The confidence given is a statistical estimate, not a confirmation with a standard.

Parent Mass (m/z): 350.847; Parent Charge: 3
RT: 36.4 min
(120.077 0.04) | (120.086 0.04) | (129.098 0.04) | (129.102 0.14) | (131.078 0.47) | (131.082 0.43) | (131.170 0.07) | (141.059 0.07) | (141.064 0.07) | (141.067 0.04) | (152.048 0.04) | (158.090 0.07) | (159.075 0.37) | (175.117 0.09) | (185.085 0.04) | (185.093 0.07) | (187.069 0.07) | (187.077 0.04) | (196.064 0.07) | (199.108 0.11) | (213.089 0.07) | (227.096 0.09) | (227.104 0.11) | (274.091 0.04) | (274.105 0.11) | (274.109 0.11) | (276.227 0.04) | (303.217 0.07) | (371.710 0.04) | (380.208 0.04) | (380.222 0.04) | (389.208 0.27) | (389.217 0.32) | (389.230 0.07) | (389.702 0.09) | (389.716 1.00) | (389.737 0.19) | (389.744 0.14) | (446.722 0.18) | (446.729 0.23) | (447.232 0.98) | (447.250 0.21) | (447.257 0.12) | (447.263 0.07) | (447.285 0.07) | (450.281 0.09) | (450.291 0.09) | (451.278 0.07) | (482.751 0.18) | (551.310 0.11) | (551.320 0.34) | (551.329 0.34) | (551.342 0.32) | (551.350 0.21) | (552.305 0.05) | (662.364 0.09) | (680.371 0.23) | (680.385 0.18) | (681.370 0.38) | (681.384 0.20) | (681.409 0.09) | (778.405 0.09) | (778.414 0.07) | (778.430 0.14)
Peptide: SADPETFKR
How sure: near certain
Alternatives: none close
Chemical formula: C45H71N13O16 | Backbone bonds with an ion: 7 of 8 | Stretches of unproven order: S1-A2
Assigned peaks:
131.082 a2
141.067 b2-H2O
158.090 y1-NH3
159.075 b2
175.117 y1
274.105 b3
303.217 y2
380.208 y6-H2O(2+)
389.217 y6(2+)
446.729 y7(2+)
450.281 y3
551.329 y4
662.364 y5-H2O
680.371 y5

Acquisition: The sample comes from Chlamydomonas reinhardtii. For digestion, trypsin was used. Acquisition was done on TripleTOF 5600.